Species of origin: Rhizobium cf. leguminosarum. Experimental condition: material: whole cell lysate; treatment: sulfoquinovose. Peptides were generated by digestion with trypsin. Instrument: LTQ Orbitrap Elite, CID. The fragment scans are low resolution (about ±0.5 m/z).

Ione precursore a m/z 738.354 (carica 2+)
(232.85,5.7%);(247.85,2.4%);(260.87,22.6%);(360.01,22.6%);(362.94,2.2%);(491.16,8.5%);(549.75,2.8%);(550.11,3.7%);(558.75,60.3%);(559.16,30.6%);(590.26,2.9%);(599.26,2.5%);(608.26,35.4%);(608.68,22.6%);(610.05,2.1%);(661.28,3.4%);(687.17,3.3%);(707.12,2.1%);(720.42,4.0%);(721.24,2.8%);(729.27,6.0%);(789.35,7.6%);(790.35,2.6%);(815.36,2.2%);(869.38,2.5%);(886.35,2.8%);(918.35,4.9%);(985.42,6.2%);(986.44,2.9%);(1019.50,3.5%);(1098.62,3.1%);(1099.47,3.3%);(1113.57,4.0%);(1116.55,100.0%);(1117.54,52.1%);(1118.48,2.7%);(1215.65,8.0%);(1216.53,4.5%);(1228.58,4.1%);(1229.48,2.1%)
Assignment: MEVPTEQAVQDTK (99%)
Modified residues: none
Monoisotopic mass: 1474.6974 Da
Matched intensity: 82%
Cleavages seen: 10 of 12
Fragment annotation: 260.87 [b2], 360.01 [b3], 362.94 [y3], 491.16 [y4], 558.75 [y10(2+)], 590.26 [y5], 608.26 [y11(2+)], 661.28 [y6], 687.17 [b6], 729.27 [parent-H2O(2+)], 789.35 [y7], 790.35 [y7 iso1], 815.36 [b7], 869.38 [b8-NH3], 886.35 [b8], 918.35 [y8], 985.42 [b9], 986.44 [b9 iso1], 1019.50 [y9], 1098.62 [y10-H2O], 1099.47 [y10-NH3], 1113.57 [b10], 1116.55 [y10], 1117.54 [y10 iso1], 1215.65 [y11], 1216.53 [y11 iso1], 1228.58 [b11], 1229.48 [b11 iso1]